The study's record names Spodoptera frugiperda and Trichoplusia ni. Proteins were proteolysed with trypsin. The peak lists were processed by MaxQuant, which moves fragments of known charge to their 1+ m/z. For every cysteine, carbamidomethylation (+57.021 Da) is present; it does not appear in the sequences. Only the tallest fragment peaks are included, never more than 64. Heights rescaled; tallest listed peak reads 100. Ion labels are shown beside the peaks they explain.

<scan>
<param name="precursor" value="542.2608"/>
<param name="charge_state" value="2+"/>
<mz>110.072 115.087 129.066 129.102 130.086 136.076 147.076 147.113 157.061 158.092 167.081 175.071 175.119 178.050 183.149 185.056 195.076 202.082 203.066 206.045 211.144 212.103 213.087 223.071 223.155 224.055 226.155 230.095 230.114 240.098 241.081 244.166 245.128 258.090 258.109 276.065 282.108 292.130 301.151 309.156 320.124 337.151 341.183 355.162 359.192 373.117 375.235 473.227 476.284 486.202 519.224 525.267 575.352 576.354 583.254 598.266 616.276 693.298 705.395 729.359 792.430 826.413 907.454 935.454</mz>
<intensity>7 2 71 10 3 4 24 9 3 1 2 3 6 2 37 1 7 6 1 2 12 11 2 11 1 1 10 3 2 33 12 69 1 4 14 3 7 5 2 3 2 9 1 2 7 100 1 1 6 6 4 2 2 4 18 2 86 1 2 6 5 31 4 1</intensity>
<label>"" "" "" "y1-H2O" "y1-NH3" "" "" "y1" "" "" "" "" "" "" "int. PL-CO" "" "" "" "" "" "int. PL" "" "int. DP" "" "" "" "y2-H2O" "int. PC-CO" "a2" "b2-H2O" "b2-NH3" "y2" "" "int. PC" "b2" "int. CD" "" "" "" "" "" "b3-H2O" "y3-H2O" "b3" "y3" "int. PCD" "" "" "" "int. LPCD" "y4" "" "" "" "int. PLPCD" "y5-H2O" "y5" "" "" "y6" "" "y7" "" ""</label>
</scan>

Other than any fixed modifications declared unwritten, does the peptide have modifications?
No, none to report.

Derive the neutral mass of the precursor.
From (m/z − 1.00728) × 2 we get 1082.507 Da.

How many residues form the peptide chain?
The peptide is 9 residues long.

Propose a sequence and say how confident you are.
EQPLPCDPK
Certainty: confident